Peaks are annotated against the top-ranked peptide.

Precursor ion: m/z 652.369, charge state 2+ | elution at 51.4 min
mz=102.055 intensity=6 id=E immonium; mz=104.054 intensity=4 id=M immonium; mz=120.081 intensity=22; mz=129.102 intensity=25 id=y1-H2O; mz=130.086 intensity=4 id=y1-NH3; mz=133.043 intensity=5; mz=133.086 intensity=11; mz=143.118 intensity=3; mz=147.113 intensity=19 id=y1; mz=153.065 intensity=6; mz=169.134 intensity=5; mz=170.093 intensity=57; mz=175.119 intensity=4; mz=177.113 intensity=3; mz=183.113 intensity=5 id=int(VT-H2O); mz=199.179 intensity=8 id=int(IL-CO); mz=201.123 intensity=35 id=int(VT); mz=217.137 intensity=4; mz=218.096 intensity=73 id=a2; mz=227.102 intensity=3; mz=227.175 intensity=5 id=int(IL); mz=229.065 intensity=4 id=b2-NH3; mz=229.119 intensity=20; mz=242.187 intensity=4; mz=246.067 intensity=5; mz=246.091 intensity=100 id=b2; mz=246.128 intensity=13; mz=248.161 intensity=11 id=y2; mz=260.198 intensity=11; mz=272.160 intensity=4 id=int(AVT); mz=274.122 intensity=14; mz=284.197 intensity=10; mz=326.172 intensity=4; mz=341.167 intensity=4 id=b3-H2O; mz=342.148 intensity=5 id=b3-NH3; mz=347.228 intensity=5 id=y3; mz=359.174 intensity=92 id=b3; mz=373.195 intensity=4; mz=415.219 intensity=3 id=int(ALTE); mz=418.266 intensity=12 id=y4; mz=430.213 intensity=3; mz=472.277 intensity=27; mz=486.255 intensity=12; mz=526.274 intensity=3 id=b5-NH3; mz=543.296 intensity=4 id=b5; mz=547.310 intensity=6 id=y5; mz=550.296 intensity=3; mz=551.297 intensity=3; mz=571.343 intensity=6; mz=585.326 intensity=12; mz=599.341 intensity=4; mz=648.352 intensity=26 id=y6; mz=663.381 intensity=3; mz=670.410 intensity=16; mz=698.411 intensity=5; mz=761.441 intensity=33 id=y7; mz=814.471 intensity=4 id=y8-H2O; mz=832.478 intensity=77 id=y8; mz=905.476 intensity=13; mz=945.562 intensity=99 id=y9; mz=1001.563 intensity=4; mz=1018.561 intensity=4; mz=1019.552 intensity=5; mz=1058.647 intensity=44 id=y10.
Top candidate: NMILALTEAVTK
Confidence: 0.99
Alternatives: none close
PTMs: none
Elemental formula: C57H102N14O18S
Explained intensity: 69%
From protein: Enoyl-CoA hydratase domain-containing protein 3, mitochondrial (NEZAVI_LOCUS3031, A0A9P0GY72)
Protein positions: 58-69
Species: Nezara viridula
Measured neutral mass: 1302.723 Da

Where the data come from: organism=Nezara viridula. The sample: material: salivary glands; sex and stage: mature female; extract: soluble protein extract, trypsin digest. Enzyme: trypsin. Data acquired on Q Exactive Plus.